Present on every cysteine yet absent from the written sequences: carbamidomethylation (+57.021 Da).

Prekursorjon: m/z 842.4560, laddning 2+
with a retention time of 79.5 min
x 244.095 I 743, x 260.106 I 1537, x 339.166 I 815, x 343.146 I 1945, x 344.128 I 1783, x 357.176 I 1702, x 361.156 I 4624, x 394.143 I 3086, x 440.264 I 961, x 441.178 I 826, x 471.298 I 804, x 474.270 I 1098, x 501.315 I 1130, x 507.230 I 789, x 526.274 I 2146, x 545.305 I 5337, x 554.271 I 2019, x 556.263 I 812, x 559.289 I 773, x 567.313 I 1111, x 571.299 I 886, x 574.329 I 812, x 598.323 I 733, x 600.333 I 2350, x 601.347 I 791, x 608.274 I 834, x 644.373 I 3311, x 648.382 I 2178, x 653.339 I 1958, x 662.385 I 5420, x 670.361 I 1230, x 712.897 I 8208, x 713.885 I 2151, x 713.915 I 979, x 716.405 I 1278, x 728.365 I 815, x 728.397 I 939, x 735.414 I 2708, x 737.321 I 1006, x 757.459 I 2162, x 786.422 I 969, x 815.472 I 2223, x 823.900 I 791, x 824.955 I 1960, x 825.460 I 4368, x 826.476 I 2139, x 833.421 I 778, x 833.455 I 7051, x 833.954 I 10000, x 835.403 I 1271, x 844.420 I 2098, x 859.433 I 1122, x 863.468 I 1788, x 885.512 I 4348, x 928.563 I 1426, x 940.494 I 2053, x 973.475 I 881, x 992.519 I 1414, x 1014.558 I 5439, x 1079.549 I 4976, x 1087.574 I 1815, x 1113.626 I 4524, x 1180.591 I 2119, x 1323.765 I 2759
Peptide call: QMTPIVEQLVAAEVR (prob. 0.99)
Molecular formula: C73H126N20O23S; Calculated mass: 1682.9025 Da; Precursor error: -3.0 ppm; Matched intensity: 50%; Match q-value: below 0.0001
Annotated peaks: b2 260.106, int. VEQ-18 339.166, b3-18 343.146, b3-17 344.128, int. VEQ 357.176, b3 361.156, b4-17 441.178, y4 474.270, y5 545.305, b5-17 554.271, int. PIVEQ 567.313, y6 644.373, b6-17 653.339, y12(2+) 662.385, b6 670.361, y7 757.459, p-18(2+) 833.455, p-17(2+) 833.954, y8 885.512, y9 1014.558, y10 1113.626, y12 1323.765

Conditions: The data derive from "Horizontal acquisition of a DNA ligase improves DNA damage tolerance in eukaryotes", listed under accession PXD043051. Species sampled: Adineta vaga. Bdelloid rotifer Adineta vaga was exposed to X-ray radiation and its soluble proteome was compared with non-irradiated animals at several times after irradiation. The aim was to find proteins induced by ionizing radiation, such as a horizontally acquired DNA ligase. Experimental condition: material: whole animal soluble protein extract. Proteolysis was carried out with trypsin. Note that the instrument was timsTOF Pro.